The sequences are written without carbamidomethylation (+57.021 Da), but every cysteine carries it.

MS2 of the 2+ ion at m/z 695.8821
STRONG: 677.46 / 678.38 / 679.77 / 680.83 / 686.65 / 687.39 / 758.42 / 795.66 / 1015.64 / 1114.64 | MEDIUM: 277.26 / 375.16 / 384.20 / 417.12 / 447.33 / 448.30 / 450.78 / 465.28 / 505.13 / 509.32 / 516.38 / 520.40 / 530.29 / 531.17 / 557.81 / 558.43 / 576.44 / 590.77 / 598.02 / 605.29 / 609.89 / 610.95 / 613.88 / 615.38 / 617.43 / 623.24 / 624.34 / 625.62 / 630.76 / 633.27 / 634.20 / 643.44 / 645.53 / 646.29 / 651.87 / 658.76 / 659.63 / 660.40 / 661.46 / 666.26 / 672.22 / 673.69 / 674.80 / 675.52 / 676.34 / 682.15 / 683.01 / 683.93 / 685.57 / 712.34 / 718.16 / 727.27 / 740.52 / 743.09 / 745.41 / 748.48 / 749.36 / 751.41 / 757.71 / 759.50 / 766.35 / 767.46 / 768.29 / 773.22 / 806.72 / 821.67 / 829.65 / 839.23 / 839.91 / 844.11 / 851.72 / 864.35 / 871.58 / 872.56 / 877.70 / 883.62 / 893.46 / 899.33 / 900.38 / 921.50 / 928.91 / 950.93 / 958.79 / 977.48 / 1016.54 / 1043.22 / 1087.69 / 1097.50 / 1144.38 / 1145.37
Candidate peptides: {"FEVGSLLEVIER": "99%"}
Modifications: none; Formula: C63H103N15O20; Mass error: -0.5 ppm
Annotation:
417.12 y3
516.38 y4
645.53 y5
758.42 y6
871.58 y7
1015.64 y9
1114.64 y10
557.81 y10++
277.26 b2
520.40 b5
633.27 b6
1087.69 b10
615.38 b6-H2O
686.65 p-H2O++
759.50 y6 13C
872.56 y7 13C
1016.54 y9 13C

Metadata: The biological material was derived from Ceratopteris richardii. Conditions of this sample: run type: fraction series; material: frond extract; extract: native extract, size exclusion chromatography. Digestion was done with trypsin. Spectra were acquired on Orbitrap Fusion. Fragment tolerance: 0.5 m/z.